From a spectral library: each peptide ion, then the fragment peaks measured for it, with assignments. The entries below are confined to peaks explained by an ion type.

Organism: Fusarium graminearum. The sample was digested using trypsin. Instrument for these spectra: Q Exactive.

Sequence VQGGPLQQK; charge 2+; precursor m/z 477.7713
70.0661 29 imm. P;
72.0817 100 imm. V;
84.0452 11 imm. Q-NH3;
84.0816 14 imm. K-NH3;
86.0971 8 imm. L/I;
101.0717 6 imm. Q;
127.0869 5 internal GP-CO;
129.1028 21 y1-H2O;
130.0865 7 y1-NH3;
147.1131 8 y1;
155.0820 3 internal GP;
200.1398 3 a2;
211.1082 12 b2-NH3;
212.1036 5 internal GGP;
228.1348 16 b2;
257.1261 2 internal QQ;
257.1606 3 a3;
258.1461 10 y2-NH3;
275.1713 7 y2;
307.1883 4 y5^2;
325.1895 3 internal GGPL;
339.2055 3 internal PLQ;
385.2199 7 y3-H2O;
386.2054 6 y3-NH3;
403.2317 5 y3;
516.3135 3 y4;
613.3695 8 y5;
670.3876 5 y6;
710.3835 2 y7-NH3;
727.4109 41 y7;
838.4409 7 y8-NH3
Confidence: 99%

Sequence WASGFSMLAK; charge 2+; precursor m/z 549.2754
84.0814 9 imm. K-NH3;
86.0973 21 imm. L/I;
104.0538 3 imm. M;
120.0813 14 imm. F;
129.1028 12 y1-H2O;
130.0864 8 y1-NH3;
147.1134 15 y1;
159.0921 100 imm. W;
205.0966 2 internal GF;
218.1508 19 y2;
219.0804 4 internal SM;
230.1295 39 a2;
258.1238 19 b2;
292.1306 4 internal SGF;
331.2342 17 y3;
332.1653 5 internal SML;
345.1575 3 b3;
379.1612 7 internal SGFS;
462.2753 8 y4;
540.7629 6 precursor-NH3^2;
696.3832 4 y6;
753.3976 10 y7;
840.4307 42 y8;
893.4559 5 y9-H2O;
911.4690 27 y9
Confidence: 99%

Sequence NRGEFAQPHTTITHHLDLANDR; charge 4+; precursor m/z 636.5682
175.1197 40 y1;
187.1448 14 internal TI-CO;
207.1248 18 internal PH-CO;
215.1398 10 internal TI;
223.1560 9 internal HL-CO;
235.1199 27 internal PH;
251.1498 9 internal HL;
338.1619 10 b6^2;
457.2153 16 b4;
475.2289 13 y4;
477.2452 51 y8^2;
519.2531 18 b9^2;
545.7752 10 y9^2;
569.7755 13 b10^2;
580.9625 9 y15^3;
588.3120 50 y5;
604.2849 27 b5;
611.2943 16 b11-H2O^2;
620.3025 12 b11^2;
632.3172 22 precursor-NH3^4;
632.5630 22 precursor-NH3^4+i;
647.3271 19 y17^3;
652.6557 10 b17^3;
667.8360 11 b12-H2O^2;
675.3223 46 b6;
676.8425 10 b12^2;
703.3413 100 y6;
718.3598 26 b13-H2O^2;
718.8594 35 b13-NH3^2;
727.3622 11 b13^2;
727.8636 12 b13^2+i;
744.8802 8 y13-H2O^2;
753.8878 24 y13^2;
754.3880 28 y13^2+i;
775.3871 29 a7;
786.8912 11 b14-H2O^2;
787.3860 19 b14-NH3^2;
795.8931 15 b14^2;
796.3959 21 b14^2+i;
803.3818 95 b7;
816.4243 86 y7;
822.4213 13 y14^2;
870.9484 10 y15^2;
871.4478 19 y15^2+i;
953.4844 26 y8;
1090.5414 9 y9
Confidence: 99%

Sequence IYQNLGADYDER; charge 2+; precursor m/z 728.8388
228.1349 5 internal NL;
243.1095 16 internal QN;
249.1603 43 a2;
277.1555 15 b2;
286.1506 3 y2-H2O;
292.1297 18 internal YQ;
304.1621 68 y2;
356.1938 6 internal QNL;
405.2147 10 b3;
406.1724 10 internal YQN;
419.1897 4 y3;
491.2628 5 a4;
502.2297 4 b4-NH3;
519.2576 11 b4;
565.2290 3 y4-NH3;
581.7617 9 y10-H2O^2;
582.2540 37 y4;
632.3406 4 b5;
697.2802 17 y5;
768.3164 18 y6;
808.3163 3 y7-NH3;
825.3390 100 y7;
938.4239 30 y8;
1035.4440 8 y9-NH3;
1052.4675 50 y9;
1162.5059 4 y10-H2O;
1163.5020 20 y10-NH3;
1180.5278 19 y10;
1343.5928 5 y11
Confidence: 99%

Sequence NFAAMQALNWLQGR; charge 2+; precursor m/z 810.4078
120.0813 29 imm. F;
159.0917 4 imm. W;
175.1189 13 y1;
219.1132 5 internal FA;
232.1411 27 y2;
234.1244 61 a2;
245.0938 14 b2-NH3;
260.1071 8 internal MQ;
262.1190 90 b2;
290.1508 8 internal FAA;
305.1612 4 a3;
315.1463 11 b3-H2O;
316.1297 17 b3-NH3;
331.1445 7 internal AMQ;
333.1561 100 b3;
342.1879 6 y3-H2O;
343.1735 5 y3-NH3;
360.2005 32 y3;
387.1665 8 b4-NH3;
402.1806 5 internal AAMQ;
404.1925 36 b4;
473.2832 24 y4;
535.2297 4 b5;
642.3345 5 y5-NH3;
659.3633 34 y5;
663.2908 4 b6;
734.3367 8 b7;
756.3798 9 y6-NH3;
773.4068 58 y6;
886.4926 59 y7;
940.5002 9 y8-NH3;
957.5304 89 y8;
1068.5610 23 y9-NH3;
1085.5879 82 y9;
1199.5942 5 y10-NH3;
1216.6285 86 y10;
1287.6694 74 y11;
1341.6823 6 y12-NH3;
1358.7083 51 y12
Confidence: 99%

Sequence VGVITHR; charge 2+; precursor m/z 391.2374
72.0818 100 imm. V;
86.0973 13 imm. L/I;
110.0718 2 imm. H;
129.1028 11 a2;
157.0978 13 b2;
175.1196 13 y1;
185.1655 6 internal VI-CO;
213.1603 1 internal VI;
239.1147 2 internal TH;
256.1663 7 b3;
263.6591 5 y4^2;
270.1817 1 internal GVI;
295.1524 2 y2-NH3;
312.1787 5 y2;
313.1939 3 y5^2;
341.7044 7 y6^2;
396.2005 2 y3-NH3;
413.2268 25 y3;
508.3008 1 y4-H2O;
509.2859 1 y4-NH3;
526.3114 23 y4;
625.3792 4 y5;
682.4023 11 y6
Confidence: 99%